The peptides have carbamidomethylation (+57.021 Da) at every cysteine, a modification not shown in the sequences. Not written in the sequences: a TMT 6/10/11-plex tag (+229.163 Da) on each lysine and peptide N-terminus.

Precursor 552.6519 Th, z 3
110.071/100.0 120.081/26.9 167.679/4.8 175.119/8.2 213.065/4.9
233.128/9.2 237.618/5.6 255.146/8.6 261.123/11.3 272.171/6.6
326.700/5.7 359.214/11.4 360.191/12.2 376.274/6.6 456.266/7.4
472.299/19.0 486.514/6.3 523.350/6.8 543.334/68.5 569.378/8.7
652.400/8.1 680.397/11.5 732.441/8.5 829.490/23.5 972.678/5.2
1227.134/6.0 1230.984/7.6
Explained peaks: 175.119 = y1+ +R | 272.171 = y2+ +P | 569.378 = y5+ +VVV | 732.441 = y6+ +Y | 829.490 = y7+ +P | 359.214 = b1+ +E | 472.299 = b2+ +L | 543.334 = b3+ +A | 680.397 = b4+ +H | 255.146 = y2-NH3+ | 652.400 = a4+ | 233.128 = int. PY-CO | 261.123 = int. PY | 360.191 = int. PYV | 110.071 = immonium H | 120.081 = immonium F
Candidates:
#1 ELAHFPYVVVPR, probability 99%
Modified residues: only the fixed ones; Elemental formula: C77[13C]4H123N18[15N]O18; Theoretical neutral mass: 1654.9398 Da; Mass error: -3.6 ppm; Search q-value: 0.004; Protein: Uncharacterized aarF domain-containing protein kinase 5 (ADCK5, Q3MIX3); Protein positions: 291-302; Stretches of unproven order: none

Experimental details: The biological material was derived from Homo sapiens. Sample conditions: material: lysate mix of HEK293, K-562, HepG2 cells and placenta; method: kinobeads pull-down, TMT labelled. Proteins were proteolysed with trypsin.